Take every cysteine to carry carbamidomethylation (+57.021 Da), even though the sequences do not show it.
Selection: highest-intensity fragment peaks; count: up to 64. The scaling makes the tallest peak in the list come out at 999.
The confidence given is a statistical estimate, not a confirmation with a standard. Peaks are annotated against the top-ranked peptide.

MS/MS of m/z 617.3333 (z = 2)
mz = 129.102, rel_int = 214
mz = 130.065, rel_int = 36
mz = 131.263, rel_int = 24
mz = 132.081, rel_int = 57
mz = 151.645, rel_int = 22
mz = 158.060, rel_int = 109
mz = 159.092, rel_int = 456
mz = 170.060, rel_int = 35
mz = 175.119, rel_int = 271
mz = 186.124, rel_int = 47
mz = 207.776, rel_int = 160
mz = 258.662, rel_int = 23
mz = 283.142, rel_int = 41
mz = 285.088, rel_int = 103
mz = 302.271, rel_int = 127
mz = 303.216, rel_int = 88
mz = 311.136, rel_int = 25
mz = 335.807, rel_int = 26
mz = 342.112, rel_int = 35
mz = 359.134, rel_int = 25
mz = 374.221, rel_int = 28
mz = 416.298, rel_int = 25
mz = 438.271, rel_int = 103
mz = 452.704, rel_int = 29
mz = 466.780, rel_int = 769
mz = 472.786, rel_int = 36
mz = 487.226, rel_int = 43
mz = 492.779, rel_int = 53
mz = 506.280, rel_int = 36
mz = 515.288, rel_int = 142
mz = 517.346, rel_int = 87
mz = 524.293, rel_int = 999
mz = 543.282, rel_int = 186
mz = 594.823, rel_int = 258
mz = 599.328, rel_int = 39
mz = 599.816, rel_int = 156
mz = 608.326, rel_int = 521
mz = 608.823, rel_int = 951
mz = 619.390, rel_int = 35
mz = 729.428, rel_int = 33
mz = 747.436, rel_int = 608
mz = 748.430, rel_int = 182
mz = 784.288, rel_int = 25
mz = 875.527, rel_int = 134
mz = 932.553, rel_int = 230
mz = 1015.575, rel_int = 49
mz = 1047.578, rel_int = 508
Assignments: y_9^2 (524.293), precursor-NH3^2 (608.823), y_8^2 (466.780), y_6 (747.436), precursor-H2O^2 (608.326), y_9 (1047.578), immonium W (159.092), y_1 (175.119), y_8 (932.553), y_9-H2O^2 (515.288), y_7 (875.527), y_7^2 (438.271), y_2 (303.216), y_4 (517.346), internal GK (186.124), b_4 (487.226), y_6-H2O (729.428), y_6^2 (374.221), b_3 (359.134), y_3 (416.298)
Sequence: WDGKETTIKR
How sure: 99%
Mods: none | Molecular formula: C54H88N16O17 | Precursor mass error: +0.6 ppm | Share of listed intensity explained: 74% | Backbone bonds with an ion: 8 of 9 | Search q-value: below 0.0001 | Protein match: Myelin P2 protein (PMP2, P02689) | Protein positions: 98-107 | Organism: Homo sapiens | Neutral mass: 1232.652 Da | Residues whose order the peaks leave open: E5-T6

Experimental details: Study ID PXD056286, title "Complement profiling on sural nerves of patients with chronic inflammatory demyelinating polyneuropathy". Species sampled: Homo sapiens. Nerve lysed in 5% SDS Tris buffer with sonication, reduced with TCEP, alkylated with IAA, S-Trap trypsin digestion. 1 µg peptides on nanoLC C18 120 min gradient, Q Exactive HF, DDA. Experimental condition: material: sural nerve. The protease here was trypsin. Tandem mass spectra were obtained on Q Exactive HF by means of HCD fragmentation.